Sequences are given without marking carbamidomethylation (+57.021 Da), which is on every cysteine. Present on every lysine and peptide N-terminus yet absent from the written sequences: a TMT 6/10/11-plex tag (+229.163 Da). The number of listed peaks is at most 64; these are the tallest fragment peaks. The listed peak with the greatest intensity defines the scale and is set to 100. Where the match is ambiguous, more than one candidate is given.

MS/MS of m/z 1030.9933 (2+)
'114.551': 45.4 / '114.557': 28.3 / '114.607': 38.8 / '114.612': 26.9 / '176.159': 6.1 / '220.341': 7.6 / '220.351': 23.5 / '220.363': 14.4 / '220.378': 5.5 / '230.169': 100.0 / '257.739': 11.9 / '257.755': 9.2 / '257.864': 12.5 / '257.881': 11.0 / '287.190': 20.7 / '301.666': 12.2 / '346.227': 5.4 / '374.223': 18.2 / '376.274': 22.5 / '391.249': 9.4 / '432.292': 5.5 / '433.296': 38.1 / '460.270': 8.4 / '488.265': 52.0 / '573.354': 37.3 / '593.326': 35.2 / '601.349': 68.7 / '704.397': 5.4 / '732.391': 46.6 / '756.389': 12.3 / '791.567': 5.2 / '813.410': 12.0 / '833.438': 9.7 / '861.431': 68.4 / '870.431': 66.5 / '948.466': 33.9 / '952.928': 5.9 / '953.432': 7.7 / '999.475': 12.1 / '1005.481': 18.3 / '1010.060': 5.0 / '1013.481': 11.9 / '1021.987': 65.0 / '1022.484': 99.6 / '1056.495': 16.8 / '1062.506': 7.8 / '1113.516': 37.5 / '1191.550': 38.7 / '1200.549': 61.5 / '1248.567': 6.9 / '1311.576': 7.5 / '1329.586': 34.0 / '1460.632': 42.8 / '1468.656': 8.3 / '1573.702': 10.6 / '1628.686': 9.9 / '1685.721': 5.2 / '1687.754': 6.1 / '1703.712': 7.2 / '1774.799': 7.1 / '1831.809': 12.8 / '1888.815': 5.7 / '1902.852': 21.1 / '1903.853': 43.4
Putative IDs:
* GSNIMESGGEGGYCGK | 0.99
Theoretical neutral mass: 2059.9709 Da; Matched intensity: 74%; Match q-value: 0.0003; Measured neutral mass: 2059.972 Da; Order taken from the database: none
Explained peaks: 376.27 [y(1) +K], 433.30 [y(2) +G], 593.33 [y(3) +C], 756.39 [y(4) +Y], 813.41 [y(5) +G], 870.43 [y(6) +G], 999.48 [y(7) +E], 1056.50 [y(8) +G], 1113.52 [y(9) +G], 1200.55 [y(10) +S], 1329.59 [y(11) +E], 1460.63 [y(12) +M], 1573.70 [y(13) +I], 1687.75 [y(14) +N], 1774.80 [y(15) +S], 287.19 [b(1) +G], 374.22 [b(2) +S], 488.27 [b(3) +N], 601.35 [b(4) +I], 732.39 [b(5) +M], 861.43 [b(6) +E], 948.47 [b(7) +S], 1005.48 [b(8) +G], 1062.51 [b(9) +G], 1191.55 [b(10) +E], 1248.57 [b(11) +G], 1468.66 [b(13) +GY], 1628.69 [b(14) +C], 1311.58 [y(11)-H2O], 346.23 [a(2)], 460.27 [a(3)], 573.35 [a(4)], 704.40 [a(5)], 833.44 [a(6)], 1021.99 [precursor-H2O 2+], 1022.48 [precursor-NH3 2+], 230.17 [cleaved tag]

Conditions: Origin (species): Oceanidesulfovibrio marinus. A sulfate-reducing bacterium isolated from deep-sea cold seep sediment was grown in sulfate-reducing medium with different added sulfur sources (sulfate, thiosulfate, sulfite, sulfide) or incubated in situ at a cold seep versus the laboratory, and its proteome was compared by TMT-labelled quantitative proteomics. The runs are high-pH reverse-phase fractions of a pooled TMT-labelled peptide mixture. Digestion of the proteins employed trypsin. Tandem mass spectra were obtained on Q Exactive Plus by means of HCD fragmentation.